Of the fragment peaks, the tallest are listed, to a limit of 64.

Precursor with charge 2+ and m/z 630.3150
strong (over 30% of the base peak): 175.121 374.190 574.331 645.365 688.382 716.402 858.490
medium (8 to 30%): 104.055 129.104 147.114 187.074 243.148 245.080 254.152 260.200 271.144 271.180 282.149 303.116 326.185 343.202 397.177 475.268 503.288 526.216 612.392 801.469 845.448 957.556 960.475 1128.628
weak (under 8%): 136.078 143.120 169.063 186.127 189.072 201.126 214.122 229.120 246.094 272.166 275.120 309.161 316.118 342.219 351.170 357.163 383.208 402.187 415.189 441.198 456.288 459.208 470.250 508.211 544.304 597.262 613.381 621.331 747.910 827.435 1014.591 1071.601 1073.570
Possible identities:
- EGLDEAAANELK, probability 0.99
Modifications: none
Bonds covered: 9 of 11
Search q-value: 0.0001
Precursor neutral mass: 1258.615 Da
Order taken from the database: E1-G2, N9-E10
Fragment ions: y1-H2O (129.104), y1 (147.114), b2-H2O (169.063), b2 (187.074), int AAA (214.122), y2 (260.200), a3 (272.166), b3-H2O (282.149), int DEA (316.118), b4-H2O (397.177), b4 (415.189), y4 (503.288), b5-H2O (526.216), y5 (574.331), b6-H2O (597.262), y6 (645.365), y7 (716.402), y8-H2O (827.435), y8 (845.448), y9 (960.475), y10 (1073.570)
Probably co-isolated: MGGGVGINVSNVR/2 at m/z 630.34, with y1 (175.121), b2 (189.072), b3 (246.094), b4 (303.116), b5 (402.187), b6 (459.208), y4 (475.268), y6 (688.382), y7 (801.469), y8 (858.490), y9 (957.556), y11 (1071.601), y12 (1128.628)

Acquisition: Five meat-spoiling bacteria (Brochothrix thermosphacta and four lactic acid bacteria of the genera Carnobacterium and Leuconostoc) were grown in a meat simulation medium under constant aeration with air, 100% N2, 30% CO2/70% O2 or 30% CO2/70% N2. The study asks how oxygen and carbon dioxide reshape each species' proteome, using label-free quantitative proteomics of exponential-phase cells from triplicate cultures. Conditions of this sample: material: bacterial cells; medium: meat simulation medium; time: exponential growth phase. enzyme=trypsin. Which instrument and fragmentation? Q Exactive HF-X and HCD.